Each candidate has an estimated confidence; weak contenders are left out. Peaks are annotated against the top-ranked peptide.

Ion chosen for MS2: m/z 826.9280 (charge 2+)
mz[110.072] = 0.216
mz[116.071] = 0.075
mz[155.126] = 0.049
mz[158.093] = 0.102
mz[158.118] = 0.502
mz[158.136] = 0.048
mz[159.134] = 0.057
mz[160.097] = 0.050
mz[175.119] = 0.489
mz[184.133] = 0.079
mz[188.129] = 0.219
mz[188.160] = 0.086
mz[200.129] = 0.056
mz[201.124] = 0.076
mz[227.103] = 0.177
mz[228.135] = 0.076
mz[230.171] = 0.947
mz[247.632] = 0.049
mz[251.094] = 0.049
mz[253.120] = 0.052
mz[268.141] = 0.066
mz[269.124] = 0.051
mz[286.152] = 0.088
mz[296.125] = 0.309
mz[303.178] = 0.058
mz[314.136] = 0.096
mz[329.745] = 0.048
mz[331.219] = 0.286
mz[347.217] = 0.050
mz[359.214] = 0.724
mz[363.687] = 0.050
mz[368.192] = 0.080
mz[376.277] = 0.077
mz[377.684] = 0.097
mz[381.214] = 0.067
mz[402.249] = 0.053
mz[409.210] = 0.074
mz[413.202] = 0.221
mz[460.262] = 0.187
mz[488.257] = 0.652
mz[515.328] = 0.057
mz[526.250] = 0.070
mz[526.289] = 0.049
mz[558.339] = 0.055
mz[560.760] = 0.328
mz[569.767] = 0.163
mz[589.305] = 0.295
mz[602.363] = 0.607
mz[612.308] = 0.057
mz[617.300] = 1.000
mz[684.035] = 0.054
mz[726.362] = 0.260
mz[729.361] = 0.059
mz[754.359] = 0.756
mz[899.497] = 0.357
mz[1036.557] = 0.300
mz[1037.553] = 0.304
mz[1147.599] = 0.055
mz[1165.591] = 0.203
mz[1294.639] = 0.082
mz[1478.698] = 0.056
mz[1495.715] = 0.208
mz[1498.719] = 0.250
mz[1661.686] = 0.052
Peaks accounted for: 175.119 (y1 +R); 303.178 (y2 +Q); 402.249 (y3 +V); 515.328 (y4 +I); 602.363 (y5 +S); 899.497 (y8 +APE); 1036.557 (y9 +H); 1165.591 (y10 +E); 1294.639 (y11 +E); 359.214 (b1 +(+229.16)-E); 488.257 (b2 +E); 617.300 (b3 +E); 754.359 (b4 +H); 526.250 (b7++ +APE); 569.767 (b8++ +S); 158.093 (y1-NH3); 286.152 (y2-NH3); 1147.599 (y10-H2O); 560.760 (b8-H2O++); 331.219 (a1); 460.262 (a2); 589.305 (a3); 726.362 (a4); 201.124 (internal-SI); 227.103 (internal-PE); 228.135 (internal-VQ); 296.125 (internal-PES-H2O); 314.136 (internal-PES); 526.289 (internal-PESIV); 110.072 (Imm-H); 230.171 (whole tag); 1037.553 (y9 isotope)
Peptide matches:
1. (+229.16)-EEEHAPESIVQR (99%)
PTMs: a TMT 6/10/11-plex tag on the N-terminus
Theoretical neutral mass: 1651.8369 Da
Cleavages seen: 9 of 11
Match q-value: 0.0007
From protein: Cardiomyopathy-associated protein 5 (Cmya5, E9QLJ0)
Position in protein: 531-542
Organism: Mus musculus
Observed mass: 1651.841 Da

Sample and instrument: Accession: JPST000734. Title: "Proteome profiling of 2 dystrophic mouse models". Sampled organism(s): Mus musculus. Proteolysis was carried out with trypsin. Mass spectrometer: Q Exactive. Fragmentation method: HCD.